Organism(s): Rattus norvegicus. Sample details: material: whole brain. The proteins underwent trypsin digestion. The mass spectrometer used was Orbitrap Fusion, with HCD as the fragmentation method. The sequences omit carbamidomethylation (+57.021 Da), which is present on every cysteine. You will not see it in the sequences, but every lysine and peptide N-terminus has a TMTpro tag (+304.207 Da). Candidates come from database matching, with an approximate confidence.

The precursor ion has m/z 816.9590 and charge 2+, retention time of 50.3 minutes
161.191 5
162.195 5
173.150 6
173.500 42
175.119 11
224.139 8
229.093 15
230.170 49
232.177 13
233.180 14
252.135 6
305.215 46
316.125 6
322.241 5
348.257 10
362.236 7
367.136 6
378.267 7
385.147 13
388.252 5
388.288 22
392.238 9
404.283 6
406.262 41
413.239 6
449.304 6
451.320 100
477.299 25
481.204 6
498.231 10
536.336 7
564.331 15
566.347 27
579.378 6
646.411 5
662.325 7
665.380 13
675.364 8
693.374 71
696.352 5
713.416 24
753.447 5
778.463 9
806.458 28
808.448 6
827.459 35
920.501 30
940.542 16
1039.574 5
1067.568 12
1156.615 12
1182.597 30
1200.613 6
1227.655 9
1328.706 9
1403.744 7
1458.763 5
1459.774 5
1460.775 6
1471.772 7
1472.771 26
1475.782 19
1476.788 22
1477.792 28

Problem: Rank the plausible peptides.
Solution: TASEINFDK - 0.99

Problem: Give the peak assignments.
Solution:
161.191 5 ?
162.195 5 ?
173.150 6 ?
173.500 42 ?
175.119 11 ?
224.139 8 ?
229.093 15 ?
230.170 49 ?
232.177 13 ?
233.180 14 ?
252.135 6 ?
305.215 46 cleaved tag
316.125 6 ?
322.241 5 ?
348.257 10 ?
362.236 7 ?
367.136 6 ?
378.267 7 a1
385.147 13 ?
388.252 5 ?
388.288 22 ?
392.238 9 ?
404.283 6 ?
406.262 41 b1
413.239 6 ?
449.304 6 a2
451.320 100 y1
477.299 25 b2
481.204 6 ?
498.231 10 ?
536.336 7 a3
564.331 15 b3
566.347 27 y2
579.378 6 ?
646.411 5 ?
662.325 7 ?
665.380 13 a4
675.364 8 b4-H2O
693.374 71 b4
696.352 5 ?
713.416 24 y3
753.447 5 ?
778.463 9 a5
806.458 28 b5
808.448 6 parent-NH3^2+
827.459 35 y4
920.501 30 b6
940.542 16 y5
1039.574 5 a7
1067.568 12 b7
1156.615 12 y7
1182.597 30 b8
1200.613 6 ?
1227.655 9 y8
1328.706 9 ?
1403.744 7 ?
1458.763 5 ?
1459.774 5 ?
1460.775 6 ?
1471.772 7 ?
1472.771 26 ?
1475.782 19 ?
1476.788 22 ?
1477.792 28 ?

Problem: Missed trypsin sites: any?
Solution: No missed cleavages.

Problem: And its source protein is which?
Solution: Mitogen-activated protein kinase kinase kinase kinase (Map4k5, A0A8I6AJ75), residues 333 to 341.

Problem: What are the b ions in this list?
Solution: b1, b2, b3, b4, b5, b6, b7 and b8.

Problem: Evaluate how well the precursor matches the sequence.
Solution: +1.1 ppm, based on a calculated m/z of 816.9581.